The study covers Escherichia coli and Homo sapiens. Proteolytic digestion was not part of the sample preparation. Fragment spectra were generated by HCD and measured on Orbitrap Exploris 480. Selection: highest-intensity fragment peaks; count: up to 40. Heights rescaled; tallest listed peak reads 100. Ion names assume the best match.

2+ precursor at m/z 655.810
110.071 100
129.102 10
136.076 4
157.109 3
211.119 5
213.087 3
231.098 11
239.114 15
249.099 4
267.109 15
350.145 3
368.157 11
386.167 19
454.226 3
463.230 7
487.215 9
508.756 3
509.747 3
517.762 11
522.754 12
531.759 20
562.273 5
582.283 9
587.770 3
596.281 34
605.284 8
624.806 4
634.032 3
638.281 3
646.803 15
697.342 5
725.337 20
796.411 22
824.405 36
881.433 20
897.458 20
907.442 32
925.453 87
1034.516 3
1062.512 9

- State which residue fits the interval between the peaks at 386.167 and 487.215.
  A residue mass of 101.048, that of threonine (T), matches the observed gap of 101.048.

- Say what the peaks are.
  y3 = 386.167; y4 = 487.215; b5 = 562.273; b6 = 725.337; b7 = 824.405; b8 = 925.453; b8²⁺ = 463.230; b9 = 1062.512; b9²⁺ = 531.759; b10²⁺ = 596.281; y2-H2O = 231.098; y3-H2O = 368.157; b8-H2O = 907.442; b8-H2O²⁺ = 454.226; b9-H2O²⁺ = 522.754; b10-NH3²⁺ = 587.770; a6 = 697.342; a7 = 796.411; a8 = 897.458; a9 = 1034.516; precursor-H2O²⁺ = 646.803; int(TH-CO) = 211.119; int(TH) = 239.114; int(HE-H2O) = 249.099; int(HE) = 267.109; H immonium = 110.071; Y immonium = 136.076

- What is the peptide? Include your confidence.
  RNFGSYVTHET, probability 0.99

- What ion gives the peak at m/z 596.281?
  The signal at m/z 596.281 corresponds to b10²⁺, namely the first 10 residues (RNFGSYVTHE), charge 2+.